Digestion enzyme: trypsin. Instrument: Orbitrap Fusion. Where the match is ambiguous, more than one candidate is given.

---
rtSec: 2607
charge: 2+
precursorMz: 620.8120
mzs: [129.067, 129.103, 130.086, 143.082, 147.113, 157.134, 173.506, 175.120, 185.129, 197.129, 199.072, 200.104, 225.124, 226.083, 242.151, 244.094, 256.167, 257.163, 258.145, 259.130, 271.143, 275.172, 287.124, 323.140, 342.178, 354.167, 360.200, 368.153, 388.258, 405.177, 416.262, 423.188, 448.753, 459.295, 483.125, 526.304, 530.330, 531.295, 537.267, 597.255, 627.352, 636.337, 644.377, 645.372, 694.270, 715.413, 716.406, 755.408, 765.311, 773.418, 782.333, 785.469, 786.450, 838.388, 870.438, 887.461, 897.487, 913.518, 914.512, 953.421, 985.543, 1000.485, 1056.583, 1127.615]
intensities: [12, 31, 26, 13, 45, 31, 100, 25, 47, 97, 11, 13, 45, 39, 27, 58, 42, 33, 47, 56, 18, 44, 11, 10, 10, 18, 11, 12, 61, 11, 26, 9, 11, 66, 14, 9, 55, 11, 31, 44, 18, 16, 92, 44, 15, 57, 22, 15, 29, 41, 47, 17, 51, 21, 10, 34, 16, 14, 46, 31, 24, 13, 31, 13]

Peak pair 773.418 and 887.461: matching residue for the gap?
The step is 114.043; asparagine (N) has residue mass 114.043 and matches it.

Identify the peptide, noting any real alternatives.
[-17.0265]-QLENENAALQK
Estimated probability: 99%

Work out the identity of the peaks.
197.13: a2 | 644.38: y6 | 459.30: y4 | 388.26: y3 | 244.09: EN internal | 530.33: y5 | 782.33: b7 | 258.15: y2-NH3 | 185.13: AL internal | 225.12: b2 | 147.11: y1 | 275.17: y2 | 597.26: b5 | 256.17: AAL internal | 773.42: y7 | 226.08: EN-H2O internal | 887.46: y8 | 257.16: y2-H2O | 129.10: y1-H2O | 157.13: AL-CO internal | 765.31: b7-NH3 | 242.15: LQ internal | 130.09: y1-NH3 | 354.17: b3 | 627.35: y6-NH3 | 755.41: y7-H2O | 694.27: b6-NH3 | 143.08: AA internal | 870.44: y8-NH3

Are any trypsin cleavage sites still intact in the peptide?
Zero missed sites.

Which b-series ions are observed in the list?
b2, b3, b5 and b7.